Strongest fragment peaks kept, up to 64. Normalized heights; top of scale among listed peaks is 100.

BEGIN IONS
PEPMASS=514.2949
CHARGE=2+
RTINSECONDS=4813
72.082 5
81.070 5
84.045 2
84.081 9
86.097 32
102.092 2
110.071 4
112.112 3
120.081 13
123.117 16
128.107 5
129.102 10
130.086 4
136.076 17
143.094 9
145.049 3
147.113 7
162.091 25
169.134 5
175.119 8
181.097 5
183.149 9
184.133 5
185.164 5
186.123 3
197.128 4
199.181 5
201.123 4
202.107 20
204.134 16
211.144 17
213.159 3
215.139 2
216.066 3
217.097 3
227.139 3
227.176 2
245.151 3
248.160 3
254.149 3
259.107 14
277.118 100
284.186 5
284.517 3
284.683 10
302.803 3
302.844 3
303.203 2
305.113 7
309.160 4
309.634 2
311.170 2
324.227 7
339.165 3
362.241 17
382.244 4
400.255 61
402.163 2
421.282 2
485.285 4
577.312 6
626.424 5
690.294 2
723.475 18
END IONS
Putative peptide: [+26.0157]-DYPLIPVGK
P(correct): 85%
Calculated monoisotopic mass: 1026.5750 Da
Precursor mass error: +0.3 ppm
Backbone bonds with an ion: 6 of 8
Order taken from the database: D1-Y2
Annotated peaks: 72.082 Imm-V | 84.081 Imm-K-NH3 | 86.097 Imm-L/I | 129.102 y(1)-H2O | 130.086 y(1)-NH3 | 136.076 Imm-Y | 147.113 y(1) | 169.134 int(PV-CO) | 183.149 int(PL-CO) | 186.123 y(2)-H2O | 197.128 int(PV) | 199.181 int(LI-CO) | 204.134 y(2) | 211.144 int(PL) | 227.176 int(LI) | 254.149 int(PVG) | 277.118 a(2) | 303.203 y(3) | 305.113 b(2) | 324.227 int(PLI) | 362.241 y(7)++ | 382.244 y(4)-H2O | 400.255 y(4) | 402.163 b(3) | 421.282 int(PLIP) | 626.424 y(6) | 723.475 y(7)

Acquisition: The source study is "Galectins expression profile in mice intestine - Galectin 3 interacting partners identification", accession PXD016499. Material from Mus musculus was analysed. The peptides come from proteins digested with trypsin. Peptides were fragmented with HCD.